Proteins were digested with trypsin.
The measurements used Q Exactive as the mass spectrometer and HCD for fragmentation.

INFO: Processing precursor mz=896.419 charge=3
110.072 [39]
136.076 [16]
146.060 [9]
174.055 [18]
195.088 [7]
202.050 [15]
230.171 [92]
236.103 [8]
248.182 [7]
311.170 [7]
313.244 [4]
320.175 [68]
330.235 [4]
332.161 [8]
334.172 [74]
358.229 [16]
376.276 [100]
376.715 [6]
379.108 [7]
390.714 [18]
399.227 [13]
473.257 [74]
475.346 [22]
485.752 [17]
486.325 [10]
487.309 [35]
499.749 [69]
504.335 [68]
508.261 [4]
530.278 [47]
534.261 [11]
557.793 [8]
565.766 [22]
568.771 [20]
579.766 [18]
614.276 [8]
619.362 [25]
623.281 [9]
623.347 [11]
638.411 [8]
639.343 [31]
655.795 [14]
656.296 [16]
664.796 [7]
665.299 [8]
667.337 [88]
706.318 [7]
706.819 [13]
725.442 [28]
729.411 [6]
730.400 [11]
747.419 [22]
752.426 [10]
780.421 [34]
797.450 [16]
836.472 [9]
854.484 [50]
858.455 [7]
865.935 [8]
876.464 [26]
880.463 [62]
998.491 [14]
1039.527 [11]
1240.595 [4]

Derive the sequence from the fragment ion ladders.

For the precursor at m/z 896.419 in charge state 3+, the neutral mass is 2686.235 Da.

Take water plus a proton (19.018) as the start and read the y series from the C-terminus:
y1 376.276: +357.258 = K(+229.16)
y2 504.335: +128.059 = Q
y3 619.362: +115.027 = D
y4 747.419: +128.057 = Q
y5 876.464: +129.045 = E
y6 1039.527: +163.063 = Y
y8 1240.595: +201.068 = possibly N + S
Difference between MH+ and the last y ion: 1446.65 = a gap, left open

The b series is read from the N-terminus and starts from a proton (1.007):
b1 358.229: +357.222 = Q with the terminal +229.16
b2 473.257: +115.028 = D
b3 530.278: +57.021 = G
b4 667.337: +137.059 = H
b5 780.421: +113.084 = L/I
b? 998.491: +218.070 = possibly A + M(+15.99), or M + S

Given the precursor mass, the b ion at 998.491 and the y ion at 1240.595 break bonds that are 449.16 apart: a gap, left open

Putting the steps together: [+229.1629]-QDGHL<gap 218.070><gap 449.16><gap 201.068>YEQDQK[+229.1629]. This is not a full sequence. Any L could be I.

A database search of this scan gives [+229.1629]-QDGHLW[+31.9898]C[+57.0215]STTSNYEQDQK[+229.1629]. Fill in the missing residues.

The gap of 218.070 is W[+31.9898], calculated 218.069.
The gap of 449.16 is C[+57.0215]STT, calculated 449.158.
The gap of 201.068 is SN, calculated 201.075.
Calculated mass 2686.234 Da; observed 2686.235 Da.

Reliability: high
Peaks accounted for: H immonium 110.072, Y immonium 136.076, int. GH 195.088, whole tag 230.171, a1 330.235, int. LW[+31.9898] 332.161, b4^2 334.172, b1 358.229, y1 376.276, int. W[+31.9898]C[+57.0215] 379.108, b5^2 390.714, b2 473.257, y2-18 486.325, y2-17 487.309, b6^2 499.749, y2 504.335, b3 530.278, y7-17^2 568.771, b7^2 579.766, b8-18^2 614.276, y3 619.362, b8^2 623.281, a4 639.343, b9-18^2 664.796, b9-18^2 isotope 665.299, b4 667.337, y4-18 729.411, y4-17 730.400, y4 747.419, a5 752.426, b5 780.421, y5-18 858.455, y5 876.464, b6 998.491, y6 1039.527, y8 1240.595